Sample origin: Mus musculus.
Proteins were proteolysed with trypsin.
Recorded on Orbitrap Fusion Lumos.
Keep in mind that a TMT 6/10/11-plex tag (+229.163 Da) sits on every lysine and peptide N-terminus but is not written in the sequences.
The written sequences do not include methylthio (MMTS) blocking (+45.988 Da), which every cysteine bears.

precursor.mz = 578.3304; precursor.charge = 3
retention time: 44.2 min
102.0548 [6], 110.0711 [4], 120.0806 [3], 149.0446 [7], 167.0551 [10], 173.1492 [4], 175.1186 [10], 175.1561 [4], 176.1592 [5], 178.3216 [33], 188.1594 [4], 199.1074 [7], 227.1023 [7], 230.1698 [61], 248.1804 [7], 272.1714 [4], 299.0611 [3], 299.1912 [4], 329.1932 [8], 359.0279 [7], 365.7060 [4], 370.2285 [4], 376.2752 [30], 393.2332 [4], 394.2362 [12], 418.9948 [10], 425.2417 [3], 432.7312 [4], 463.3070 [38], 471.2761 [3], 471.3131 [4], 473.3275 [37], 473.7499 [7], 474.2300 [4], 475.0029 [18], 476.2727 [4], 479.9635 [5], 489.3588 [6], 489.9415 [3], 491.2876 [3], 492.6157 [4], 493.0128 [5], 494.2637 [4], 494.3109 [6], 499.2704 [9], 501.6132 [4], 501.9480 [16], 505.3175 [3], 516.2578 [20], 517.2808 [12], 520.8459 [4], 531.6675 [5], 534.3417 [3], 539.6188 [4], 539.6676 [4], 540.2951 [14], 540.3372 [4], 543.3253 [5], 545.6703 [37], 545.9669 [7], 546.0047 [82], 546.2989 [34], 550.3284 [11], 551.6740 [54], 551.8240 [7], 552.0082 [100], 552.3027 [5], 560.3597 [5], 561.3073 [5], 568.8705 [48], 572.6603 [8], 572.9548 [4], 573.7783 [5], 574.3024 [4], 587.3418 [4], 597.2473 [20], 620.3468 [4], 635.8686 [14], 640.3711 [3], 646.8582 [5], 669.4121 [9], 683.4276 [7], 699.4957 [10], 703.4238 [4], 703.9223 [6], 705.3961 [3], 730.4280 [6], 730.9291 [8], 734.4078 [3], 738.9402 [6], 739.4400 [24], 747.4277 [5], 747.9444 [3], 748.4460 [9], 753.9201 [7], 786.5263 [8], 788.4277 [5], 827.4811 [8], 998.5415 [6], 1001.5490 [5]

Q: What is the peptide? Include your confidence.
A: S[Phospho]AEPPRSPLLK (prob. 99%)

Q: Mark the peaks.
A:
mz,ion
102.0548,imm. E
230.1698,intact tag
370.2285,b_2-98
376.2752,y_1
425.2417,b_6-98^2
463.3070,y_6-17^2
474.2300,b_6^2
489.3588,y_2
499.2704,b_3-98
517.2808,b_8-98^2
545.6703,p-98^3
560.3597,y_8-17^2
568.8705,y_8^2
597.2473,b_3
699.4957,y_4
786.5263,y_5